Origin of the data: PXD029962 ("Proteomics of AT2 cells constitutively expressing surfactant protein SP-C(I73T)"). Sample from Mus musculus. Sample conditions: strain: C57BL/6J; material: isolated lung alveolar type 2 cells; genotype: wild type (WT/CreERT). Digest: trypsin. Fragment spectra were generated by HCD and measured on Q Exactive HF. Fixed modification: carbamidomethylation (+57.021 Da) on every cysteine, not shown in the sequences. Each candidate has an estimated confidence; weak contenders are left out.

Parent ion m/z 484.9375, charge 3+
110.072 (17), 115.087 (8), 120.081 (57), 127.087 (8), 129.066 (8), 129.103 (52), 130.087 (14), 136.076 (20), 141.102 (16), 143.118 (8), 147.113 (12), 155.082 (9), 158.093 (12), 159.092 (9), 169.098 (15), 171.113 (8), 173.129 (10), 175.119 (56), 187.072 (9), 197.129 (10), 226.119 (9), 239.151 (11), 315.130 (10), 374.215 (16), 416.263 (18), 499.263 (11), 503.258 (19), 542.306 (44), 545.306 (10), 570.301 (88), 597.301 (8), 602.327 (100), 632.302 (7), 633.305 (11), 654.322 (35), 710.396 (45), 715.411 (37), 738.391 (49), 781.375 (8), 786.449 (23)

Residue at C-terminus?
Arginine [R].

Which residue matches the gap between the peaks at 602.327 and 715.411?
The spacing of 113.084 matches leucine or isoleucine (L/I), whose residue mass is 113.084.

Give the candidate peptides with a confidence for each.
VRGEGAPALGEQLR
Probability: 0.99

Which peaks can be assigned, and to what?
175.119 -> y1; 416.263 -> y3; 545.306 -> y4; 602.327 -> y5; 715.411 -> y6; 786.449 -> y7; 499.263 -> b5; 570.301 -> b6; 738.391 -> b8; 158.093 -> y1-NH3; 239.151 -> b2-NH3; 542.306 -> a6; 710.396 -> a8; 129.066 -> int. GA; 141.102 -> int. AP-CO; 143.118 -> int. LG-CO; 169.098 -> int. AP; 171.113 -> int. LG; 187.072 -> int. GE; 226.119 -> int. GAP; 315.130 -> int. GEQ

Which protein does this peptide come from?
Sperm flagellar protein 1 (Spef1, Q99JL1), residues 145 to 158.

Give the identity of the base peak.
m/z 602.327: y5, the last 5 residues (GEQLR), charge 1+.

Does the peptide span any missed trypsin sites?
Yes, 1; the enzyme did not cut after R2.